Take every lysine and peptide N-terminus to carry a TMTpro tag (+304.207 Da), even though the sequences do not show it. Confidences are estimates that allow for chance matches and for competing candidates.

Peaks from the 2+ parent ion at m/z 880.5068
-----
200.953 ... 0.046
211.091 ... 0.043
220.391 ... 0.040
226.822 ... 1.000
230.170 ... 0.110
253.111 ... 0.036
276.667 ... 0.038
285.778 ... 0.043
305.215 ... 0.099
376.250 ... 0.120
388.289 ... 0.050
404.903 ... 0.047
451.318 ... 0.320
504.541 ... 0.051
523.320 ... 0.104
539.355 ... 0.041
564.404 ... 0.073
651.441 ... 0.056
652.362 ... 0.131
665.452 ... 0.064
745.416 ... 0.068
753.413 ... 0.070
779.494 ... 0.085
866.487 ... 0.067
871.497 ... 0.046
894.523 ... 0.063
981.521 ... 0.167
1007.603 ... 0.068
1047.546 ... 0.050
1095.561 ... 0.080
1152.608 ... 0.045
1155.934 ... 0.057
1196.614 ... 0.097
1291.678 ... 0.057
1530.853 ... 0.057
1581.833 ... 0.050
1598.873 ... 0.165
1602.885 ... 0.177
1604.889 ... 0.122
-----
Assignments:
- y1, 451.318
- y2, 564.404
- y3, 665.452
- y4, 779.494
- y5, 894.523
- y6, 1007.603
- b1, 376.250
- b2, 523.320
- b3, 652.362
- b4, 753.413
- b5, 866.487
- b6, 981.521
- b7, 1095.561
- b8, 1196.614
- b9-18, 1291.678
- precursor-18^2, 871.497
- cleaved tag, 305.215
Sequence: AFETLN[+0.9840]NTIK [0.99]
Modified residues: deamidation on N6
Chemical formula: C67[13C]14H132N14[15N]4O24
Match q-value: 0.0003
Source protein: Protein translocase subunit SecA (secA, Q6MR29)
Protein positions: 791-800
Neutral mass: 1758.999 Da
Residues the ladder does not order: none

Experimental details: The proteins were cleaved with trypsin. Data were collected on Orbitrap Fusion Lumos.